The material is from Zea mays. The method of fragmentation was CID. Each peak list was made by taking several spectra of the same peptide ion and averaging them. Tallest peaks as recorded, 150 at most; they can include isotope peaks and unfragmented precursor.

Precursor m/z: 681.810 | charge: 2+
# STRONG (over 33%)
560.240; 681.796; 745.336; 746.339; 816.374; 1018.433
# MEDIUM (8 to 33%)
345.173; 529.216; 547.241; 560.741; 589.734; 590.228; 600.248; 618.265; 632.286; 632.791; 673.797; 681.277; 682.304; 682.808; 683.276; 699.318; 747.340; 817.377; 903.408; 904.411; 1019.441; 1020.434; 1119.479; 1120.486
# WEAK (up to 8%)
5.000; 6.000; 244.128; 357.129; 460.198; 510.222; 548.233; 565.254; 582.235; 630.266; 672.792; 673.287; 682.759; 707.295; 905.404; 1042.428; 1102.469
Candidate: SGVTN[Deamidated]SAPTEDQR (confidence 0.99)
Molecular formula: C53H87N17O25 | Calculated monoisotopic mass: 1361.6059 Da | Intensity explained: 79% | Bond coverage: 5 of 12 | Order taken from the database: S1-V3, S6-A7, P8-T9, E10-R13
Peak identities:
244.128	b3
345.173	b4
460.198	b5
529.216	b6-H2O
560.240	y10 2+
560.741	y10 2+ 13C
600.248	b7-H2O
618.265	b7
672.792	precursor-H2O 2+
673.287	precursor-NH3 2+
673.797	precursor-NH3 2+ 13C
681.796	precursor 2+
682.304	precursor 2+ 13C
682.808	precursor 2+ 13C2
745.336	y6
746.339	y6 13C
747.340	y6 13C2
816.374	b9
817.377	b9 13C
903.408	y8
904.411	y8 13C
905.404	y8 13C2
1018.433	y9
1019.441	y9 13C
1020.434	y9 13C2
1042.428	b11-H2O
1102.469	y10-NH3
1119.479	y10
1120.486	y10 13C